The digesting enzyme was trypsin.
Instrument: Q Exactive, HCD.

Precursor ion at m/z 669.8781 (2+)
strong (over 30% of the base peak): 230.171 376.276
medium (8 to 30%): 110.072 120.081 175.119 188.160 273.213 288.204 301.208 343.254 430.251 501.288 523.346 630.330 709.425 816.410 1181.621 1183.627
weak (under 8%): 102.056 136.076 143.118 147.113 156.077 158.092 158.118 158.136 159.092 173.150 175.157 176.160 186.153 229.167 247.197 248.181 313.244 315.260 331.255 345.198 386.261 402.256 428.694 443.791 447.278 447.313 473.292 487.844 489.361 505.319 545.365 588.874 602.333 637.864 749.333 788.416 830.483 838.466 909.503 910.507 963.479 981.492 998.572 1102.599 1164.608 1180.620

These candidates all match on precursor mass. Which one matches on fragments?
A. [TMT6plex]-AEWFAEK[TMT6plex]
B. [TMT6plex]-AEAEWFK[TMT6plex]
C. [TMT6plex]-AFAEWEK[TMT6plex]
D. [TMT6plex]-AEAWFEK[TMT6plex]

B, peptide [TMT6plex]-AEAEWFK[TMT6plex]. Ion matches (b and y): 6 for A, 11 for B, 4 for C and 8 for D.

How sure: 99%
Interpreted peaks:
376.276 → y1
523.346 → y2
709.425 → y3
838.466 → y4
909.503 → y5
301.208 → b1
430.251 → b2
501.288 → b3
630.330 → b4
816.410 → b5
963.479 → b6
273.213 → a1
402.256 → a2
473.292 → a3
602.333 → a4
788.416 → a5
102.056 → immonium E
120.081 → immonium F
159.092 → immonium W
230.171 → cleaved tag
910.507 → y5 iso1